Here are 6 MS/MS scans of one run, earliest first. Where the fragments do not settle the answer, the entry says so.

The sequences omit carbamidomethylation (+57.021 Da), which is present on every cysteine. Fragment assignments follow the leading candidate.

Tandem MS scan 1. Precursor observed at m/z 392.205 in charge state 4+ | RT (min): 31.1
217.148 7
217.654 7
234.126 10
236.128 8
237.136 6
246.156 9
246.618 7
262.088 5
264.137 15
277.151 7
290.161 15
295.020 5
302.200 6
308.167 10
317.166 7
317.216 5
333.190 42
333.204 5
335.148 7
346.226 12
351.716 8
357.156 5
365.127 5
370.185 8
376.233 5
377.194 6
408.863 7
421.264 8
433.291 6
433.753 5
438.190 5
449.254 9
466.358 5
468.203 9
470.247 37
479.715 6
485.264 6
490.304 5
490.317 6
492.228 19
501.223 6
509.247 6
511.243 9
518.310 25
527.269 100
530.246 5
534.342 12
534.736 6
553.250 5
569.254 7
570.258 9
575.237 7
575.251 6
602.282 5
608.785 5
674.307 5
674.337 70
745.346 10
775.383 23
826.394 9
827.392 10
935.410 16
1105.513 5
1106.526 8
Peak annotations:
y2 246.156
y3 333.190
y4 470.247
y5 527.269
y5(2+) 264.137
y6 674.337
y7 775.383
y8 935.410
y10 1105.513
b5 518.310
a5 490.317
int. HGLC 468.203
Rank 1: PILHGLCTFGHSAR
Chance of being right: 99%
Also possible: none close
Chemical formula: C69H108N22O18S | Matched intensity: 49% | Observed mass: 1564.791 Da

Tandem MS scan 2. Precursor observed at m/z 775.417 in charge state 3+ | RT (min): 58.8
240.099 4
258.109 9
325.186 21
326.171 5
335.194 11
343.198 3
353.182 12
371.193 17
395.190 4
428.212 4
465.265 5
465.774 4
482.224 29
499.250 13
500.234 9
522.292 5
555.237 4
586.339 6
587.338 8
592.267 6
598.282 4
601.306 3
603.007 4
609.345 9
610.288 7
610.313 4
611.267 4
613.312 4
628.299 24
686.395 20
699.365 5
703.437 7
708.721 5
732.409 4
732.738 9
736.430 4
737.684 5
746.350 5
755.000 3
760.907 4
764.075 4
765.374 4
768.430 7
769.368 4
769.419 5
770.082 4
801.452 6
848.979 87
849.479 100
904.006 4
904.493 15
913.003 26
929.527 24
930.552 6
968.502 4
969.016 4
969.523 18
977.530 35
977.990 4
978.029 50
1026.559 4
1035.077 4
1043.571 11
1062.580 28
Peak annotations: nothing assigned
Rank 1: no reliable match
Observed mass: 2323.229 Da

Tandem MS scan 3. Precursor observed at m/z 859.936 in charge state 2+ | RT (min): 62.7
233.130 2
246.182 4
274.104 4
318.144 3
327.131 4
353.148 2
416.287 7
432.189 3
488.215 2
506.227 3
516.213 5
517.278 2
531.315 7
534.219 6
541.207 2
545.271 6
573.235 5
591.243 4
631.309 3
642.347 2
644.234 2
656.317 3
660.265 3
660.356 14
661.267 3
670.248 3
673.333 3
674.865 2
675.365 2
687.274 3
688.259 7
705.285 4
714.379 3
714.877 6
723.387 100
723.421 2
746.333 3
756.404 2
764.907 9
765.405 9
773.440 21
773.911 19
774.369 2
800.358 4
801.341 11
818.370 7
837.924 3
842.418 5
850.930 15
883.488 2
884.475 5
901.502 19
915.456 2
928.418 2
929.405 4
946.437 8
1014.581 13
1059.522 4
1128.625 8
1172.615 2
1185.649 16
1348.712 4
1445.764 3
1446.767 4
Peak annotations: nothing assigned
Rank 1: no peptide assigned
Observed mass: 1717.857 Da

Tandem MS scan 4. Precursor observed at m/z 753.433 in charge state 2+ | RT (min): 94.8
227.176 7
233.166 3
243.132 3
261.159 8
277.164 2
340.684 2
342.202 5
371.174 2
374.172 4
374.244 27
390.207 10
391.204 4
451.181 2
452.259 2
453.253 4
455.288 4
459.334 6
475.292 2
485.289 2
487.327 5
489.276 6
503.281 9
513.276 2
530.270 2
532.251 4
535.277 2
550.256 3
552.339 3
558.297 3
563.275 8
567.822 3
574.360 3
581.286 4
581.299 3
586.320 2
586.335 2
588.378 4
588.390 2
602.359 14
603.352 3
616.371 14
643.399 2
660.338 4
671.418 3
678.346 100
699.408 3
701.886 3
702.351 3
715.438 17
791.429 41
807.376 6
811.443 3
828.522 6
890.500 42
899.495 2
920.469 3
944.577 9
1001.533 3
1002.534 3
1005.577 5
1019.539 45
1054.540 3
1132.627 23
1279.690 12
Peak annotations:
y5 581.299
y6 678.346
y7 791.429
y8 890.500
y9 1019.539
y10 1132.627
y11 1279.690
b2 227.176
b3 374.244
b4 487.327
b5 616.371
b6 715.438
b7 828.522
y6-18 660.338
y9-18 1001.533
y10-17(2+) 558.297
a4 459.334
a5 588.378
int. LF-28 233.166
int. LE 243.132
int. LF 261.159
int. LEV 342.202
int. PEF 374.172
int. LEVL 455.288
y9-18 isotope 1002.534
Rank 1: ILFLEVLPEFASK
Chance of being right: 99%
Also possible: none close
Chemical formula: C74H116N14O19 | Matched intensity: 72% | Observed mass: 1504.851 Da

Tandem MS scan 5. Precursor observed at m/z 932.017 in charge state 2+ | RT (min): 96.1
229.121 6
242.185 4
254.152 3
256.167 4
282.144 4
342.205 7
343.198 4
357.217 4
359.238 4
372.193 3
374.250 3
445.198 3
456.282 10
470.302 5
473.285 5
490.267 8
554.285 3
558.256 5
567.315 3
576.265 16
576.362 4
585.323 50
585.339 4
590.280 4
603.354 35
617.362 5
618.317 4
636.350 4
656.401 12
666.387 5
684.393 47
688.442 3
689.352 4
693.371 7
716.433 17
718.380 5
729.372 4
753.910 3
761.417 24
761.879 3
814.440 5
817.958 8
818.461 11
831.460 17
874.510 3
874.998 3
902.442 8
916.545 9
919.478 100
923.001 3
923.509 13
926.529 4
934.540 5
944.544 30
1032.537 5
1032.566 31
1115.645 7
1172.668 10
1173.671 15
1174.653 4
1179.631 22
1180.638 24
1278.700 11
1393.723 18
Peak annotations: nothing assigned
Rank 1: unidentified
Observed mass: 1862.019 Da

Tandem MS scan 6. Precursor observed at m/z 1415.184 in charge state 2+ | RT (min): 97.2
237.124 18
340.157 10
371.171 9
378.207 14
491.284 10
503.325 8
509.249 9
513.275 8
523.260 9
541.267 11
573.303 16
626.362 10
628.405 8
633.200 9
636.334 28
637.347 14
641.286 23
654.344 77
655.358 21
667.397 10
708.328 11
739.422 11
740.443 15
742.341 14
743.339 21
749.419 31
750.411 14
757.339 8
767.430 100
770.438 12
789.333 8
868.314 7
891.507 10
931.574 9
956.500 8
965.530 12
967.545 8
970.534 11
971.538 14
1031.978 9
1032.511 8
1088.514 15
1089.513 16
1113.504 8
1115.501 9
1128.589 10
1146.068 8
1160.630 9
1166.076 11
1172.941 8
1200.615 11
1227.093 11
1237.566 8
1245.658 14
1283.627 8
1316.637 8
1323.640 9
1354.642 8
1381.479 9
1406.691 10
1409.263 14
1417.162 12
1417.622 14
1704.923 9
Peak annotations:
y5 641.286
y6 742.341
y11 1323.640
y17(2+) 1031.978
y18(2+) 1088.514
b3 378.207
b4 541.267
b5 654.344
b6 767.430
b8 965.530
b9 1128.589
b4-18 523.260
b5-18 636.334
b6-18 749.419
a2 237.124
p-17(2+) 1406.691
int. IYIL 503.325
Rank 1: TYIYILPTYAFCPVE[Methyl]EITSESYR
Chance of being right: 15%
Also possible: TYIYILPTYAFCPVEE[Methyl]ITSESYR (15%)
Too few site-determining ions to place the modification firmly.
Observed mass: 2828.353 Da

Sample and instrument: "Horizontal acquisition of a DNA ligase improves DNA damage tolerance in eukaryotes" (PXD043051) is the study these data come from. The sample comes from Adineta vaga. Sample conditions: material: whole animal soluble protein extract. Digestion enzyme: trypsin. Measurements were performed with timsTOF Pro as the instrument.